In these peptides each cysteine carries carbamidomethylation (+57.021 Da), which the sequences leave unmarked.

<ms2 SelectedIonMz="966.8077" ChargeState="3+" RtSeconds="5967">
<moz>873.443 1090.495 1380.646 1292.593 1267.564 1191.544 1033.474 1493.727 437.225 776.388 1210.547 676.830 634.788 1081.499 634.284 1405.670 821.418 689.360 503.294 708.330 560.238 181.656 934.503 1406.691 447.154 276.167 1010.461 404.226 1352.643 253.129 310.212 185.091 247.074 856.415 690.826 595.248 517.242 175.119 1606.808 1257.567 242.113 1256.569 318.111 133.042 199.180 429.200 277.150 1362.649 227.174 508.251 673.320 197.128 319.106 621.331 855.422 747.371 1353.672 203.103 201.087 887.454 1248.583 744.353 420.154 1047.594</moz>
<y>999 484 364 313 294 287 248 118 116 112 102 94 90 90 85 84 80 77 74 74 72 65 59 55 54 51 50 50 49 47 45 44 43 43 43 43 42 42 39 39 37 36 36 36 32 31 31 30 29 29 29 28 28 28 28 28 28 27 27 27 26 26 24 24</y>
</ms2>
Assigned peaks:
ion	m/z
y8	873.44
y10	1090.50
b13	1380.65
y12	1292.59
b12	1267.56
y11	1191.54
y9	1033.47
b14	1493.73
y8(2+)	437.23
y7	776.39
b11	1210.55
b12(2+) 13C	634.79
b10	1081.50
b12(2+)	634.28
y13	1405.67
y6	689.36
y4	503.29
b5	560.24
b4	447.15
y2	276.17
b9	1010.46
y3	404.23
a13	1352.64
PS internal	185.09
b2	247.07
y8-17	856.42
b13(2+)	690.83
y9(2+)	517.24
y1	175.12
b15	1606.81
PSG internal	242.11
b3	318.11
immonium C(cam)	133.04
LI-28 internal	199.18
DAEL internal	429.20
b26(2+)	1362.65
LI internal	227.17
b6	673.32
TGC internal	319.11
b14(2+)	747.37
TT internal	203.10
AE internal	201.09
b7	744.35
TTGC internal	420.15
Suggested sequence: MDAELIAEHAEGIIITTGCPSGEVQTR
Est. probability: 99%
Monoisotopic mass: 2897.3899 Da
Cleavages seen: 23 of 26
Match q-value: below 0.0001
Measured neutral mass: 2897.401 Da
Residues the ladder does not order: M1-D2, E8-H9, G22-E23

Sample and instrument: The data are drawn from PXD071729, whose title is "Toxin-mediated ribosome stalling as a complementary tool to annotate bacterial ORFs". The sample under study is from Mycobacterium tuberculosis H37Rv. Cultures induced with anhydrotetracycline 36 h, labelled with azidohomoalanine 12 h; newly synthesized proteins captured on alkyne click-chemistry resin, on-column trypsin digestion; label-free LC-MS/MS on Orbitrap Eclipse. Proteins were digested with trypsin. The instrument was Orbitrap Eclipse.